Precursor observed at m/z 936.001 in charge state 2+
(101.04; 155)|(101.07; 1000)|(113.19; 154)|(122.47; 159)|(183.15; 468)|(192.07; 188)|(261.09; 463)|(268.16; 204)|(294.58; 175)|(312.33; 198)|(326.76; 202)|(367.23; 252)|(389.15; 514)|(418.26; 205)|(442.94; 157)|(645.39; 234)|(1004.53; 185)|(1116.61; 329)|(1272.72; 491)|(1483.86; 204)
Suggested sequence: MEQPIGVIDSGVGGLTVAK
Confidence: probable
Alternatives: nothing close
Elemental formula: C81H139N21O27S; Monoisotopic mass: 1869.9870 Da; Stretches of unproven order: M1-E2, P4-I5, G6-V7, I8-V12, G13-L15, T16-K19
Labelled peaks:
* 101.07 = Q immonium
* 261.09 = b2
* 268.16 = internal-PIG
* 367.23 = internal-PIGV
* 389.15 = b3
* 418.26 = y4
* 645.39 = y7
* 1116.61 = y12
* 1272.72 = y14

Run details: Species: Bacillus subtilis subsp. subtilis str. 168. The protease used was trypsin. The spectra were recorded on Q Exactive.